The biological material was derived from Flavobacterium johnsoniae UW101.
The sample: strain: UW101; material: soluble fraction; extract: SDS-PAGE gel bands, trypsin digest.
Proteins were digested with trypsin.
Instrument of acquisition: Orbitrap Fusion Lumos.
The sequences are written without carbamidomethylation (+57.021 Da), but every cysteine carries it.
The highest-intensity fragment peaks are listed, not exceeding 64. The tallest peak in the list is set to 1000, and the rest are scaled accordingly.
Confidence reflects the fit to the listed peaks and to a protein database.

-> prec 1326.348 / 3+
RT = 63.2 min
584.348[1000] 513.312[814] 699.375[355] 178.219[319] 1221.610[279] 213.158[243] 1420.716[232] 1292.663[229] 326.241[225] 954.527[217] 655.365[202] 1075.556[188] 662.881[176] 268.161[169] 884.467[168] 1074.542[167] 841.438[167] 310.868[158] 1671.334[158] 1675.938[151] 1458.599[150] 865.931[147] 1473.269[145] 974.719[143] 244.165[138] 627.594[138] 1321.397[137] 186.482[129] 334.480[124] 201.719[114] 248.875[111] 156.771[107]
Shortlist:
- LVILEEAWPVASLSSEISYIVQEQAFDFLDAPIQR | highly likely
Mods: none | Formula: C184H282N42O56 | Explained intensity: 52% | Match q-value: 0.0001 | From protein: Transketolase, central region (Fjoh_1475, A5FJW2) | Position in protein: 256-290 | Measured neutral mass: 3976.022 Da | Order taken from the database: L1-V2, L4-W8, P9-E23, D27-L29, P32-R35
Assigned peaks: {"y5": 584.348, "y4": 513.312, "y6": 699.375, "y10": 1221.610, "b2": 213.158, "y12": 1420.716, "y11": 1292.663, "b3": 326.241, "b8": 954.527, "y9": 1074.542}